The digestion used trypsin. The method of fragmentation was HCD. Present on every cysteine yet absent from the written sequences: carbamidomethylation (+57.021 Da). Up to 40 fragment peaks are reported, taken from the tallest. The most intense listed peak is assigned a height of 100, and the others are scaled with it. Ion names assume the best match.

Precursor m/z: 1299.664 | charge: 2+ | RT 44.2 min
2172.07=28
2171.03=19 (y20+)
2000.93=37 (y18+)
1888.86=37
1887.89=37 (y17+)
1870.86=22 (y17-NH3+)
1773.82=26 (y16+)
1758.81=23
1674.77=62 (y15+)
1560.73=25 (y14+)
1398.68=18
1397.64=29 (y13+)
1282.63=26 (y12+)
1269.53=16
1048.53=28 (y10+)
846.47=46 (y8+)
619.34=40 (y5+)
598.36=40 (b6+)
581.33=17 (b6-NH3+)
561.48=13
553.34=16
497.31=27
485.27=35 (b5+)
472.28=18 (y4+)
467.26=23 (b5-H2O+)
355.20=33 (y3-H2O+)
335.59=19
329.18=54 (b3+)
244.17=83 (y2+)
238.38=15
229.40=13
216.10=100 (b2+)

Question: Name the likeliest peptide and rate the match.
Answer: TNIVGILNVNYDSFSDGGIFVEPK
ID confidence: 99%
Other candidates: none close

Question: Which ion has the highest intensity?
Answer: The ion at m/z 216.10 is b2+, corresponding to the first 2 residues (TN), charge 1+.

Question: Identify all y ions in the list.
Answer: y2, y4, y5, y8, y10, y12, y13, y14, y15, y16, y17, y18 and y20.

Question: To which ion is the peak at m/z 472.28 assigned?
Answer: m/z 472.28 corresponds to y4+, i.e. the last 4 residues (VEPK), charge 1+.

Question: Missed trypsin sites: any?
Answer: Zero missed sites.